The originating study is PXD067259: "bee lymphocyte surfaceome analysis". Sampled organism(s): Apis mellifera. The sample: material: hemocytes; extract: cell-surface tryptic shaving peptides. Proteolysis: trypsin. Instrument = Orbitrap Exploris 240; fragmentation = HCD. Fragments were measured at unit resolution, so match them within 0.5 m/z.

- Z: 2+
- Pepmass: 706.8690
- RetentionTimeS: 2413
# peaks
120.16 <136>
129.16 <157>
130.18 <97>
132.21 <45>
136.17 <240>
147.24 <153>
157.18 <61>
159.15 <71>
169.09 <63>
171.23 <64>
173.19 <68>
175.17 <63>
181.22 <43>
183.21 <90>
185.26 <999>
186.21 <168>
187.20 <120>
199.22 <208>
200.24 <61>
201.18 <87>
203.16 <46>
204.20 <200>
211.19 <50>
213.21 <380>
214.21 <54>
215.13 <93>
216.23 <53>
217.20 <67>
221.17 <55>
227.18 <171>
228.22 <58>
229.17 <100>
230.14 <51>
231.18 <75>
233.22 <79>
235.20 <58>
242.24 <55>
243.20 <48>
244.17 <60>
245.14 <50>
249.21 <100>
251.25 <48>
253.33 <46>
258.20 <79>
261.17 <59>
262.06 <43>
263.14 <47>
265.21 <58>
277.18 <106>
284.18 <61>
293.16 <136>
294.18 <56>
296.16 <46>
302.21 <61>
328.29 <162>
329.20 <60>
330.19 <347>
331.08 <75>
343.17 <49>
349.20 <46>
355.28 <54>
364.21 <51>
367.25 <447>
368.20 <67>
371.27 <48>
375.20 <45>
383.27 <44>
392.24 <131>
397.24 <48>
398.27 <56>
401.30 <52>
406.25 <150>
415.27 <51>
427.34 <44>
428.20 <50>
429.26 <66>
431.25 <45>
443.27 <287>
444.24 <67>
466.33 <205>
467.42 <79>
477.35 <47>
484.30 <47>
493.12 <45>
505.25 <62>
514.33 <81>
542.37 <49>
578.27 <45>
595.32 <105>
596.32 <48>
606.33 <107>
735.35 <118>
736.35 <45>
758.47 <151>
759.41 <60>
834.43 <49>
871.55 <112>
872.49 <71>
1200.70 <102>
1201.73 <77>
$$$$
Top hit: LVDDVLYEVYGK (firm, 99%)
Molecular formula: C66H101N13O21; Calculated mass: 1411.7235 Da; Precursor mass error: -0.0 ppm; Intensity explained: 44%; Protein: Translationally-controlled tumor protein homolog (411832, A0A7M7TF95); Residues: 22-33; Precursor neutral mass: 1411.723 Da
Fragment matches:
y1 147.24
y2 204.20
y3 367.25
y4 466.33
y5 595.32
y6 758.47
y7 871.55
y10 1200.70
b2 213.21
b3 328.29
b4 443.27
b5 542.37
y1-H2O 129.16
y3-H2O 349.20
a2 185.26
a4 415.27
a5 514.33
imm. Y 136.17
y3 iso1 368.20
b4 iso1 444.24
y4 iso1 467.42
y5 iso1 596.32
y6 iso1 759.41
y7 iso1 872.49
y10 iso1 1201.73